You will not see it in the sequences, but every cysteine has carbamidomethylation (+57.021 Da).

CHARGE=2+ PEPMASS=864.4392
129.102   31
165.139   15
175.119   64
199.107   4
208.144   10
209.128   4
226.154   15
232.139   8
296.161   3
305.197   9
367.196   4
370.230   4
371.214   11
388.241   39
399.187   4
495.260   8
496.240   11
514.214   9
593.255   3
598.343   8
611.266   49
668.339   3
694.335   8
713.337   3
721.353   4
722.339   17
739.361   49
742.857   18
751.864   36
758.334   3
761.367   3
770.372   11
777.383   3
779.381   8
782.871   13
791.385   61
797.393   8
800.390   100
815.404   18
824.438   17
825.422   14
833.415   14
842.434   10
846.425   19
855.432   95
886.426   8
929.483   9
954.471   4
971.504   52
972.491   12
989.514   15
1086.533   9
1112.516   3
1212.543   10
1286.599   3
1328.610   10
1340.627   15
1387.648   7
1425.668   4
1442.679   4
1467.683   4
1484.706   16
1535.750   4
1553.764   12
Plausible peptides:
1) KPPTAEDFPELDGRR (99%)
Formula: C75H118N22O25; Calculated monoisotopic mass: 1726.8638 Da; Mass error: -0.0 ppm; Bonds covered: 7 of 14; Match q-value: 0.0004; Measured neutral mass: 1726.864 Da; Residues the ladder does not order: P3-D7, P9-E10, L11-D12, G13-R14
Matched peaks: 175.119: y1 +R | 388.241: y3 +GR | 989.514: y8 | 495.260: y8(2+) | 751.864: y13(2+) | 800.390: y14(2+) +P | 226.154: b2 +KP | 739.361: b7 | 886.426: b8 +F | 1112.516: b10 +PE | 1340.627: b12 +LD | 1553.764: b14 +GR | 777.383: b14(2+) | 370.230: y3-H2O | 371.214: y3-NH3 | 598.343: y5-H2O | 824.438: y7-H2O | 825.422: y7-NH3 | 971.504: y8-H2O | 972.491: y8-NH3 | 1086.533: y9-H2O | 1286.599: y11-H2O | 1387.648: y12-H2O | 694.335: y12-H2O(2+) | 1484.706: y13-H2O | 742.857: y13-H2O(2+) | 791.385: y14-H2O(2+) | 208.144: b2-H2O | 209.128: b2-NH3 | 305.197: b3-H2O | 721.353: b7-H2O | 722.339: b7-NH3 | 1535.750: b14-H2O | 855.432: precursor-H2O(2+) | 199.107: internal PT | 296.161: internal PPT | 367.196: internal PPTA | 399.187: internal PTAE | 496.240: internal PPTAE | 514.214: internal PTAED | 611.266: internal PPTAED | 668.339: internal PELDGR

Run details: The proteins were cleaved with trypsin. MS/MS acquired on Orbitrap Fusion.